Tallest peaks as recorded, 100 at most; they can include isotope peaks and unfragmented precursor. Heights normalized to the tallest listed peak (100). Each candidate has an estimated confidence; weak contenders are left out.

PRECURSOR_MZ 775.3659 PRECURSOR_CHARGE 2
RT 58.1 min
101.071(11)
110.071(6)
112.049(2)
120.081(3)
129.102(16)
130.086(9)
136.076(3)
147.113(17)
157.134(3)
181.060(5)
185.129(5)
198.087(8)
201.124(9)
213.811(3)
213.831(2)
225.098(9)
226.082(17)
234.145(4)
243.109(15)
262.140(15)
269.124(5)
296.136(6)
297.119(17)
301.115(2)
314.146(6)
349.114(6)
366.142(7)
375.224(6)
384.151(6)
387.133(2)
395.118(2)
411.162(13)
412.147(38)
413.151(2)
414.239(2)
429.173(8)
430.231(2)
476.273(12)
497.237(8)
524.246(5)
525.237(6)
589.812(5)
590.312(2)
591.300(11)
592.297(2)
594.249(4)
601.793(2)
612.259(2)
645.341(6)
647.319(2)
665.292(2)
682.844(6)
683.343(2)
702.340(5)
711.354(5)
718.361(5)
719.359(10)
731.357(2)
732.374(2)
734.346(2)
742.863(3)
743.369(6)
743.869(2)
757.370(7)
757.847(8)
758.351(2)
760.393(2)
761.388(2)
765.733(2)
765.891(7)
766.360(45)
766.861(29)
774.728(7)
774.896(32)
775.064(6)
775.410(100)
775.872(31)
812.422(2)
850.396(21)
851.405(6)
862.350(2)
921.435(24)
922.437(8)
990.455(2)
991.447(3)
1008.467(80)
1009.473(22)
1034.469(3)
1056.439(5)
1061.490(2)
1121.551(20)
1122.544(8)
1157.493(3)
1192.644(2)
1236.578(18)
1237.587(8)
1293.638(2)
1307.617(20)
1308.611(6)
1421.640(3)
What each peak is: 147.113 -> y1 +K, 262.140 -> y2 +N[Deamidated], 375.224 -> y3 +I, 476.273 -> y4 +T, 591.300 -> y5 +D, 719.359 -> y6 +Q, 850.396 -> y7 +M, 921.435 -> y8 +A, 1008.467 -> y9 +S, 1121.551 -> y10 +I, 1236.578 -> y11 +D, 1307.617 -> y12 +A, 243.109 -> b2 +QN, 314.146 -> b3 +A, 429.173 -> b4 +D, 129.102 -> y1-H2O, 130.086 -> y1-NH3, 990.455 -> y9-H2O, 991.447 -> y9-NH3, 225.098 -> b2-H2O, 226.082 -> b2-NH3, 296.136 -> b3-H2O, 297.119 -> b3-NH3, 411.162 -> b4-H2O, 412.147 -> b4-NH3, 524.246 -> b5-H2O, 612.259 -> b6-NH3, 1056.439 -> b10-H2O, 1157.493 -> b11-H2O, 101.071 -> a1, 766.360 -> prec-H2O²⁺, 201.124 -> internal IS, 301.115 -> internal NAD, 413.151 -> b4-NH3+i, 766.861 -> prec-H2O²⁺+i, 851.405 -> y7+i, 922.437 -> y8+i, 1009.473 -> y9+i, 1237.587 -> y11+i, 1308.611 -> y12+i
What it could be:
#1 QNADISAMQDTIN[Deamidated]K, 0.99
Mods: deamidation on N13
Precursor mass error: +5.3 ppm
Source protein: Neurofilament light polypeptide (Nefl, P08551)
Position in protein: 341-354
Measured neutral mass: 1548.717 Da

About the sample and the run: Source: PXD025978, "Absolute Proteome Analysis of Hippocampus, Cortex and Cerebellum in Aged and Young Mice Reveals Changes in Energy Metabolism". The sample analysed here came from Mus musculus. Sample conditions: strain: C57BL/10J; extract: SDS lysate, MED FASP LysC and trypsin digest. Proteins were subjected to digestion with trypsin. Setup: Q Exactive HF, HCD.